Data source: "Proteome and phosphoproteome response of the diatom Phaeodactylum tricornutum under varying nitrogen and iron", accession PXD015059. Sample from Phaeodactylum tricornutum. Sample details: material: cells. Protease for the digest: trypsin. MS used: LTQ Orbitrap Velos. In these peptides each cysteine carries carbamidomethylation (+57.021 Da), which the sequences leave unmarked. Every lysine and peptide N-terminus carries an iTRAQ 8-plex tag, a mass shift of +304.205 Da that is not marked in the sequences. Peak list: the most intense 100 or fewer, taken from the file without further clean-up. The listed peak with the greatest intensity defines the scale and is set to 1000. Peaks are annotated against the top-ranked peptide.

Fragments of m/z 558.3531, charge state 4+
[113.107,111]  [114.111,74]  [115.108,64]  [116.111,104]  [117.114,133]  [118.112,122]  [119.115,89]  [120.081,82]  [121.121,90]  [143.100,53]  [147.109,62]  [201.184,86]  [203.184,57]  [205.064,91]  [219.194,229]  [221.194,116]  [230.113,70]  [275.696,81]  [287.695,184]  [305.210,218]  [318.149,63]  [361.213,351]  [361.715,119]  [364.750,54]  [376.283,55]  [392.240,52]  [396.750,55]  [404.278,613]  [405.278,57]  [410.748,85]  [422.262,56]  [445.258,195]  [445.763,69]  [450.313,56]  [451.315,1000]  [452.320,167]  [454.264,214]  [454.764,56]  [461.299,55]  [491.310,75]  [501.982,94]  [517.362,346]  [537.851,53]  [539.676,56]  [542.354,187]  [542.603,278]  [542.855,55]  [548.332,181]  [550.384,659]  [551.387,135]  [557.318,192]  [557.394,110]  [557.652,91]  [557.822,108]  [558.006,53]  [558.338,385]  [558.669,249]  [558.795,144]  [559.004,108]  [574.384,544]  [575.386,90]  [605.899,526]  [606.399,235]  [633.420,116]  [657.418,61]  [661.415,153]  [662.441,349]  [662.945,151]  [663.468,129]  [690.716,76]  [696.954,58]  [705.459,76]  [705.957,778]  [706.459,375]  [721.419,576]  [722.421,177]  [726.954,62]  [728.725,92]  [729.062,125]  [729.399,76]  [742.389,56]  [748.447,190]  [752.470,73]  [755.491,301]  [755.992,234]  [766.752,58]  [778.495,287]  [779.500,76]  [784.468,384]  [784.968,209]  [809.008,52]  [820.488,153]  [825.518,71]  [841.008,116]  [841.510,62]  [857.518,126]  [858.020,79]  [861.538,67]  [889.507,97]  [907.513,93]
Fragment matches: 451.315 y(1) +K; 550.384 y(2) +V; 275.696 y(2)(2+); 663.468 y(3) +L; 778.495 y(4) +D; 605.899 y(5)(2+) +K; 662.441 y(6)(2+) +I; 705.957 y(7)(2+) +S; 755.491 y(8)(2+) +V; 857.518 y(10)(2+) +GM[+15.9949]; 404.278 b(1) +V; 517.362 b(2) +I; 574.384 b(3) +G; 721.419 b(4) +M[+15.9949]; 820.488 b(5) +V; 907.513 b(6) +S; 726.954 b(8)(2+) +IK; 784.468 b(9)(2+) +D; 841.008 b(10)(2+) +L; 696.954 y(7)-H2O(2+); 825.518 y(10)-CH4SO(2+); 657.418 b(4)-CH4SO; 889.507 b(6)-H2O; 376.283 a(1); 542.354 precursor-CH4SO(4+); 205.064 internal GM[+15.9949]; 318.149 internal IGM[+15.9949]; 548.332 internal KD; 633.420 internal SIK; 661.415 internal IKD; 748.447 internal SIKD; 305.210 tag ion; 113.107 reporter; 114.111 reporter; 115.108 reporter; 116.111 reporter; 117.114 reporter; 118.112 reporter; 119.115 reporter; 121.121 reporter; 405.278 b(1) 13C; 452.320 y(1) 13C; 542.603 precursor-CH4SO(4+) 13C; 542.855 precursor-CH4SO(4+) 13C2; 551.387 y(2) 13C; 575.386 b(3) 13C; 606.399 y(5)(2+) 13C; 662.945 y(6)(2+) 13C; 706.459 y(7)(2+) 13C; 722.421 b(4) 13C; 755.992 y(8)(2+) 13C; 779.500 y(4) 13C; 784.968 b(9)(2+) 13C; 841.510 b(10)(2+) 13C; 858.020 y(10)(2+) 13C
Candidate: VIGM[+15.9949]VSIKDLVK (very strong, 99%)
Modifications: oxidation on M4; Formula: C80[13C]21H180N23[15N]3O26S; Theoretical neutral mass: 2229.3898 Da; Backbone bonds with an ion: 11 of 11; Taxon: Phaeodactylum tricornutum